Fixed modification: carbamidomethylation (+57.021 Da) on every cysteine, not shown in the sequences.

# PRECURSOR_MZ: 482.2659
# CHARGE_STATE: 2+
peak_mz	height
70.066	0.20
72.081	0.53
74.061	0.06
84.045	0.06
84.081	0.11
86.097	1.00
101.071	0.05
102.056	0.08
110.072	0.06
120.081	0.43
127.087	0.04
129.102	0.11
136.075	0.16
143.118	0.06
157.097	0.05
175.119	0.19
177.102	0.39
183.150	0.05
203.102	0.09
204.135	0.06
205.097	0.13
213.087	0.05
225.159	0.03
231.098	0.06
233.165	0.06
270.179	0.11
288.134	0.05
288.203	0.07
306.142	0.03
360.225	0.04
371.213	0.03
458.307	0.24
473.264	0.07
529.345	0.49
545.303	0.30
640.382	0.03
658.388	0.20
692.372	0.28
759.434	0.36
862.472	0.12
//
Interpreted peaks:
| m/z | ion |
|---|---|
| 86.097 | imm. L/I |
| 529.345 | y5 |
| 120.081 | imm. F |
| 177.102 | a2 |
| 759.434 | y7 |
| 458.307 | y4 |
| 658.388 | y6 |
| 175.119 | y1 |
| 205.097 | b2 |
| 203.102 | int(TE-CO) |
| 102.056 | imm. E |
| 288.203 | y2 |
| 473.264 | parent-H2O^2+ |
| 84.045 | imm. E-H2O |
| 74.061 | imm. T |
| 231.098 | int(TE) |
| 288.134 | b3-H2O |
| 213.087 | int(TE-H2O) |
| 640.382 | y6-H2O |
| 371.213 | y7-H2O^2+ |
| 306.142 | b3 |
Ranked matches:
1) GFTEAGILR - 99%
Mods: none | Precursor error: -1.3 ppm | Share of listed intensity explained: 63% | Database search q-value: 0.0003

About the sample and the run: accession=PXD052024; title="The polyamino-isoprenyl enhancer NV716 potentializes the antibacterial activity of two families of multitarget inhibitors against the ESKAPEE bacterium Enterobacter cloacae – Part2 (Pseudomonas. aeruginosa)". organism=Pseudomonas aeruginosa BWHPSA046. Experimental condition: strain: PAO1; material: total cell lysate; extract: streptavidin enrichment of desthiobiotin-clicked proteins. The digesting enzyme was trypsin. The data come from Q Exactive Plus. Fragment m/z values are singly charged equivalents where a charge could be assigned, and as recorded otherwise.